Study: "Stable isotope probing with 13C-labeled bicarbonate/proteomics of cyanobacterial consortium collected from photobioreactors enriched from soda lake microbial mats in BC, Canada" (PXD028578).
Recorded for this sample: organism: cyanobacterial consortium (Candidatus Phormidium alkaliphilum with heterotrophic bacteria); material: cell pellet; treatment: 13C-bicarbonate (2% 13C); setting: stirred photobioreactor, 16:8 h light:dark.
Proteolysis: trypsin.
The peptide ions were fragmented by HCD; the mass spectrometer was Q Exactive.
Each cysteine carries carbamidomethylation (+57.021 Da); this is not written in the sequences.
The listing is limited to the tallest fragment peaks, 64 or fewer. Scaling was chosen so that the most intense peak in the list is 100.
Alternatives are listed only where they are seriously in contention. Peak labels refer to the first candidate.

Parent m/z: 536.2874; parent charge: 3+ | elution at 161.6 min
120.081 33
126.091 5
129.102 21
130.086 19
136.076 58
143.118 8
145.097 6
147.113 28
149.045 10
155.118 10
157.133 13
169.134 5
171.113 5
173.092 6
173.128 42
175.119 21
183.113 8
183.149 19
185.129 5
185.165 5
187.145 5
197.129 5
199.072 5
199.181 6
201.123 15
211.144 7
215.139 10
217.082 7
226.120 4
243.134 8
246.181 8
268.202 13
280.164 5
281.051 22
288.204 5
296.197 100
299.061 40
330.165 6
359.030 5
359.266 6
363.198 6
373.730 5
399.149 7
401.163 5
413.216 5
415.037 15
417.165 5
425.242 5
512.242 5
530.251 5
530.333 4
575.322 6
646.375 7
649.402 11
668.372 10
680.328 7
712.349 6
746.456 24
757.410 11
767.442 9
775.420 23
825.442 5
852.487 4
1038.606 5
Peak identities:
175.119: y(1) +R
288.204: y(2) +I
649.402: y(5) +IFT
746.456: y(6) +P
373.730: y(6)^2
668.372: y(11)^2
401.163: b(4)
680.328: b(7)-18
120.081: imm(F)
136.076: imm(Y)
Putative IDs:
1. SPSEPVTYPIFTIR - 0.90
PTMs: none; Elemental formula: C75H115N17O22; Calculated monoisotopic mass: 1605.8403 Da; Precursor error: +0.1 ppm; Matched intensity: 22%; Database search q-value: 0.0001; Residues the ladder does not order: S1-S3, P5-Y8, I10-T12